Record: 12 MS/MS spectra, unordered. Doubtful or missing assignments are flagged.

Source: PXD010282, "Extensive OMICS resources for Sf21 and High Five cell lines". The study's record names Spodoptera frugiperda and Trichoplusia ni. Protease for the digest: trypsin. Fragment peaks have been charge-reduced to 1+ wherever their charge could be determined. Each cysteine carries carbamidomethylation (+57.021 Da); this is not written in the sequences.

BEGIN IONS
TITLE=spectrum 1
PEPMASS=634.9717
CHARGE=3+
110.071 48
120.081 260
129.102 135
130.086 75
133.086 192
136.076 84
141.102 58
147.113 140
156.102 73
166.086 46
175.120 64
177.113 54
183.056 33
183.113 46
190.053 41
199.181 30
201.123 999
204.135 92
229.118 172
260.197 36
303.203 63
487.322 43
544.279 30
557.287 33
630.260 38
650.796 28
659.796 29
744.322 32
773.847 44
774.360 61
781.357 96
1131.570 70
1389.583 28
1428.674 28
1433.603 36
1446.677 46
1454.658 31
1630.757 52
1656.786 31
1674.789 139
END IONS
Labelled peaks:
  147.113 y1 +K
  204.135 y2 +G
  303.203 y3 +V
  487.322 y5 +AI
  1446.677 y14
  781.357 y15^2 +D
  1674.789 y16 +L
  229.118 b2 +DI
  129.102 y1-H2O
  130.086 y1-NH3
  1428.674 y14-H2O
  1656.786 y16-H2O
  201.123 a2
  120.081 imm F
Sequence: DILDEADATSTFVAIVGK + a calcium ion in place of two protons (+37.947 Da) (site open)
How sure: 0.40
Close rivals: something unlisted (0.60)

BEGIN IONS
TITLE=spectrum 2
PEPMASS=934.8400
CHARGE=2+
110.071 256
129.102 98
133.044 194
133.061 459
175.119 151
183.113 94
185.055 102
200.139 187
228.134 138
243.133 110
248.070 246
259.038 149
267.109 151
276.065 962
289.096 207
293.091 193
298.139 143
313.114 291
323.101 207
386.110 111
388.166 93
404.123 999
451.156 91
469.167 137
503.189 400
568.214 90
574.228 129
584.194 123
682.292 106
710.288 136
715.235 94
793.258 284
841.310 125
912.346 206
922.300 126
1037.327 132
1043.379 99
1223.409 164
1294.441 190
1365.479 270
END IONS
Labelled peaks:
  323.101 y3 +CSG
  793.258 y7
  922.300 y8 +E
  1037.327 y9 +D
  1223.409 y10 +W
  1294.441 y11 +A
  1365.479 y12 +A
  276.065 b2 +DC
  404.123 b3 +Q
  503.189 b4 +V
  574.228 b5 +A
  386.110 b3-H2O
  248.070 a2
  200.139 internal QV-CO
  228.134 internal QV
  267.109 internal EH
  289.096 internal CQ
  388.166 internal CQV
  469.167 internal DEHS
  568.214 internal WDEH
  110.071 imm H
  133.044 imm C(cam)
Sequence: DCQVAAWDEHSDMCSG with an M+1 precursor
How sure: 0.99
Explained intensity: 67%

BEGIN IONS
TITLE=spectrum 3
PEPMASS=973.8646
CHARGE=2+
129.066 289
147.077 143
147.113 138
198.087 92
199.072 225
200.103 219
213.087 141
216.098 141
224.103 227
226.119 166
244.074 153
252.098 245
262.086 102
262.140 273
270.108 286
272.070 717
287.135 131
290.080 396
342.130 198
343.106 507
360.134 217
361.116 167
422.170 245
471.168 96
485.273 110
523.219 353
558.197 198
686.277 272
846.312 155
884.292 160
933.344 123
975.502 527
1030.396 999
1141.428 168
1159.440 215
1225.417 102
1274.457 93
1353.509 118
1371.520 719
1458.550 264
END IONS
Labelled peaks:
  147.113 y1 +K
  262.140 y2 +N[+0.9840]
  422.170 y3 +C
  523.219 y4 +T
  686.277 y5 +Y
  846.312 y6 +C
  933.344 y7 +S
  1030.396 y8 +P
  1159.440 y9 +E
  1274.457 y10 +D
  1371.520 y11 +P
  1458.550 y12 +S
  290.080 b2 +EC
  361.116 b3 +A
  1141.428 y9-H2O
  1353.509 y11-H2O
  272.070 b2-H2O
  343.106 b3-H2O
  471.168 b4-H2O
  558.197 b5-H2O
  262.086 a2
  198.087 internal QS-H2O
  200.103 internal AQ
  213.087 internal PD
  216.098 internal QS
  287.135 internal AQS
  342.130 internal PDE
  360.134 internal CAQ
Sequence: ECAQSPDEPSCYTCN[+0.9840]K
How sure: 0.99
Error: +0.9 ppm
Explained intensity: 74%

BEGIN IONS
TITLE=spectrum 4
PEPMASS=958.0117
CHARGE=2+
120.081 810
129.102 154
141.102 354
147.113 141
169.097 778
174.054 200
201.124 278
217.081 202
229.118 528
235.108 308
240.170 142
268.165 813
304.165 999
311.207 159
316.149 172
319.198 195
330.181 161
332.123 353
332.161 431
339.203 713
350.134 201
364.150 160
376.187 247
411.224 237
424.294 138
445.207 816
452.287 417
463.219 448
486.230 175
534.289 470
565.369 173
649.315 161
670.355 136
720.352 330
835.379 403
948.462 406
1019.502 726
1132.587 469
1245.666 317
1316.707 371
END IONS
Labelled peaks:
  147.113 y1 +K
  319.198 y3 +TA
  534.289 y5 +SQ
  649.315 y6 +D
  720.352 y7 +A
  835.379 y8 +D
  948.462 y9 +L
  1019.502 y10 +A
  1132.587 y11 +L
  1245.666 y12 +L
  1316.707 y13 +A
  332.161 b2 +W[+31.9898]I
  670.355 b6
  129.102 y1-H2O
  201.124 y2-NH3
  304.165 a2
  268.165 internal PAV
  339.203 internal PAVA
  452.287 internal PAVAL
  565.369 internal PAVALL
Sequence: W[+31.9898]IPAVALLALDADSQTAK
How sure: 0.90
Error: -0.5 ppm
Explained intensity: 55%

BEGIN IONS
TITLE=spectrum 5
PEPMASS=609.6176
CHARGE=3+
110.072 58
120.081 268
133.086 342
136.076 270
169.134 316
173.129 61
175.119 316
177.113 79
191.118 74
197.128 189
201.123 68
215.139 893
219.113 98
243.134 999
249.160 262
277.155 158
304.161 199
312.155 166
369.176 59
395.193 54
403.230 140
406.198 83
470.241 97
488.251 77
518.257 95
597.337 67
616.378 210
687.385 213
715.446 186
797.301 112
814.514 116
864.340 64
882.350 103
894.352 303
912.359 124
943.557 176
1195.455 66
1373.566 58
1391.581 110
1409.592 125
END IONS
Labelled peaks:
  175.119 y1 +R
  304.161 y2 +E
  403.230 y3 +V
  518.257 y4 +D
  912.359 y8
  243.134 b2 +LE
  797.301 y7-H2O
  894.352 y8-H2O
  215.139 a2
  169.134 internal PV-CO
  197.128 internal PV
  312.155 internal PVD
  120.081 imm F
Sequence: LEIPVDTFPSGEDVER with an aluminium ion in place of three protons (+23.958 Da) (unlocalised)
How sure: 0.40
Close rivals: something unlisted (0.60)

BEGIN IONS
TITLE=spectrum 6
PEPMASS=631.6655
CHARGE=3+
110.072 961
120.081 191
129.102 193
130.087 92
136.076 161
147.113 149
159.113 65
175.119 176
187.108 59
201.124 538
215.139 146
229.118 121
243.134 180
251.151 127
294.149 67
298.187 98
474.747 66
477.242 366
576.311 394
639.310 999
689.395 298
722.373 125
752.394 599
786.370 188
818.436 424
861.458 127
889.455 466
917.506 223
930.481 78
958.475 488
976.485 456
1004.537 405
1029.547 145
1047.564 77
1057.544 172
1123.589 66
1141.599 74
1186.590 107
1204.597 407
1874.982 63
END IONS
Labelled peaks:
  175.119 y1 +R
  477.242 y5
  576.311 y6 +V
  689.395 y7 +I
  818.436 y8 +E
  917.506 y9 +V
  1004.537 y10 +S
  1141.599 y11 +H
  298.187 b2 +[+27.9949]-LR
  639.310 b5 +PED
  752.394 b6 +I
  889.455 b7 +H
  976.485 b8 +S
  1204.597 b10 +VE
  1123.589 y11-H2O
  958.475 b8-H2O
  1057.544 b9-H2O
  1186.590 b10-H2O
  861.458 a7
  159.113 internal SV-CO
  187.108 internal SV
  201.124 internal DI-CO
  215.139 internal EI-CO
  229.118 internal DI
  243.134 internal EI
  251.151 internal IH
  110.072 imm H
Sequence: [+27.9949]-LRPEDIHSVEIVGGSTR
How sure: 0.90
Error: -0.3 ppm
Explained intensity: 84%

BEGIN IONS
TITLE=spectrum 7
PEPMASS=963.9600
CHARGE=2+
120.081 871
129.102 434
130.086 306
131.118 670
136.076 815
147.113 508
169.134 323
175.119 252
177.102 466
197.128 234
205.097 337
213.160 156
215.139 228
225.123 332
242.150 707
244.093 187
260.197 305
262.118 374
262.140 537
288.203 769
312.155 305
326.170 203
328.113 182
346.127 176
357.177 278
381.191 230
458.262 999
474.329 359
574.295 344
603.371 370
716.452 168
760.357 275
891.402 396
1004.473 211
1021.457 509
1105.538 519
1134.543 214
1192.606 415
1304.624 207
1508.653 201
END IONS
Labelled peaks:
  147.113 y1 +K
  260.197 y2 +L
  474.329 y4 +TL
  603.371 y5 +E
  716.452 y6 +I
  1192.606 y10
  242.150 b2 +LQ
  357.177 b3 +D
  129.102 y1-H2O
  130.086 y1-NH3
  225.123 b2-NH3
  328.113 internal DTE-H2O
  346.127 internal DTE
Sequence: LQDTEM[+15.9949]SEEMIETLLK with an M+1 precursor
How sure: 0.99
Explained intensity: 30%

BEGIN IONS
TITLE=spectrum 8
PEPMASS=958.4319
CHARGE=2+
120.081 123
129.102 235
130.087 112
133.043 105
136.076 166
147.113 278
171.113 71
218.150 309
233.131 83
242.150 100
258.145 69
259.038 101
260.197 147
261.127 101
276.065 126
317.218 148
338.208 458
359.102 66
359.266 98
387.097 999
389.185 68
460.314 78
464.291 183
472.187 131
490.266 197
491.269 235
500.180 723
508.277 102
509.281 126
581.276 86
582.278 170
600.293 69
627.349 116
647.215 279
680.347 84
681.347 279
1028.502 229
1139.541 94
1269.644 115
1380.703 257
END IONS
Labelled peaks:
  147.113 y1 +K
  218.150 y2 +A
  317.218 y3 +V
  464.291 y4 +F
  627.349 y5 +Y
  1028.502 y9
  1269.644 y11 +LQ
  276.065 b2 +CD
  387.097 b3 +Q[-17.0265]
  500.180 b4 +L
  647.215 b5 +M[+15.9949]
  129.102 y1-H2O
  130.087 y1-NH3
  1139.541 y10-NH3
  133.043 a1
  359.102 a3
  472.187 a4
  171.113 internal VA
  233.131 internal LM[+15.9949]-CO
  242.150 internal LQ
  261.127 internal LM[+15.9949]
  389.185 internal M[+15.9949]LQ
  120.081 imm F
  136.076 imm Y
Sequence: CDQ[-17.0265]LM[+15.9949]LQGDQTYFVAK
How sure: 0.75
Close rivals: something unlisted (0.25)

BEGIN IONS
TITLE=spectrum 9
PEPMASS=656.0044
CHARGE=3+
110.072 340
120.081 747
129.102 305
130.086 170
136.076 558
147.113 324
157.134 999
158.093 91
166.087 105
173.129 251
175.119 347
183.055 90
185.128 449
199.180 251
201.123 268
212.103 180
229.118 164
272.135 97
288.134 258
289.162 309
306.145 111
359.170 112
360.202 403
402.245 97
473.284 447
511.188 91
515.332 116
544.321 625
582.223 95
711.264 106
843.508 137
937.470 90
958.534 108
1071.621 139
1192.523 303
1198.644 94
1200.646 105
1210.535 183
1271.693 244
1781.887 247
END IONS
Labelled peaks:
  175.119 y1 +R
  289.162 y3 +GG
  360.202 y4 +A
  473.284 y5 +L
  544.321 y6 +A
  843.508 y9 +SVL
  958.534 y10 +D
  1071.621 y11 +L
  1200.646 y12 +E
  1271.693 y13 +A
  1781.887 y19
  185.128 b2 +AL
  1210.535 b13
  158.093 y1-NH3
  272.135 y3-NH3
  1192.523 b13-H2O
  157.134 a2
  201.123 internal LD-CO
  229.118 internal LD
  110.072 imm H
Sequence: ALGGSDGHAELDSVLALAGGR
How sure: 0.99
Error: -0.1 ppm
Explained intensity: 59%

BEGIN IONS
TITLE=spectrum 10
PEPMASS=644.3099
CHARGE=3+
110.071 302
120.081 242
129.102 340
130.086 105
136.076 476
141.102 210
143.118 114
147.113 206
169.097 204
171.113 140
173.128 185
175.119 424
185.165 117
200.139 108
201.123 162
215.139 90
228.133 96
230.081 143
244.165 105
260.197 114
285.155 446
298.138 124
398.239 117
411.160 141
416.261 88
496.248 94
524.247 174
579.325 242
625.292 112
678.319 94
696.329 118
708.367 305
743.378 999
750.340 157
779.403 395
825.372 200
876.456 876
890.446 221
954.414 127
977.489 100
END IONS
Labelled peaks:
  175.119 y1 +R
  416.261 y3 +LQ
  579.325 y4 +Y
  708.367 y5 +E
  779.403 y6 +A
  876.456 y7 +P
  411.160 b4
  524.247 b5 +L
  625.292 b6 +T
  696.329 b7 +A
  825.372 b8 +E
  954.414 b9 +E
  678.319 b7-H2O
  496.248 a5
  141.102 internal PA-CO
  169.097 internal PA
  215.139 internal LT
  298.138 internal PAE
  110.071 imm H
  136.076 imm Y
Sequence: SGEHLTAEETPAEYLQR
How sure: 0.99
Error: +0.5 ppm
Explained intensity: 53%

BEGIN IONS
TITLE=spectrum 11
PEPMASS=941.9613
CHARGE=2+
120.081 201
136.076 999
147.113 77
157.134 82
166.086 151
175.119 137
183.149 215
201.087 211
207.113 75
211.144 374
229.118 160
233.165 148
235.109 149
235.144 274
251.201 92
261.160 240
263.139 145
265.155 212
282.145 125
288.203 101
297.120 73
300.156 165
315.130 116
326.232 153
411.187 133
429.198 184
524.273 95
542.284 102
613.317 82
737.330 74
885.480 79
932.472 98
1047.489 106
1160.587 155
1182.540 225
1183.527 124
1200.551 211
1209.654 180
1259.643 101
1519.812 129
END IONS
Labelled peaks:
  166.086 y1 +F
  265.155 y2 +V
  201.087 b2 +EA
  300.156 b3 +V
  429.198 b4 +E
  542.284 b5 +I
  613.317 b6 +A
  1200.551 b12
  282.145 b3-H2O
  411.187 b4-H2O
  524.273 b5-H2O
  1182.540 b12-H2O
  1183.527 b12-NH3
  207.113 internal AY-CO
  229.118 internal VE
  235.109 internal AY
  235.144 internal YV-CO
  263.139 internal YV
  120.081 imm F
  136.076 imm Y
Sequence: EAVEIANNTNSGLAAYVF
How sure: 0.90
Error: -1.5 ppm
Explained intensity: 60%

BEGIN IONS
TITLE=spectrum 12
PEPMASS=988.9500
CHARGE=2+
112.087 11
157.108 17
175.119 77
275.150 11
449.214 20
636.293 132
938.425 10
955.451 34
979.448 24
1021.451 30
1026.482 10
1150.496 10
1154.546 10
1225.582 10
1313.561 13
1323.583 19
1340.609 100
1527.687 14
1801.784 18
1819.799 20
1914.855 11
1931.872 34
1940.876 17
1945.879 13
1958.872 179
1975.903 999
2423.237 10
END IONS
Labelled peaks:
  175.119 y1 +R
  636.293 y6
  1021.451 y10
  1150.496 y11 +E
  1313.561 y12 +Y
  1527.687 y14 +TL
  1819.799 y16 +YE
  449.214 b3 +RYE
  955.451 b7
  1026.482 b8 +A
  1154.546 b9 +Q
  1225.582 b10 +A
  1340.609 b11 +D
  1801.784 b16
  157.108 y1-H2O
  938.425 b7-NH3
  1323.583 b11-NH3
  979.448 p-H2O^2
  1975.903 p
  112.087 imm R-NH3
Sequence: RYETLYEAQADASSSER with an M+1 precursor
How sure: 0.99
Explained intensity: 85%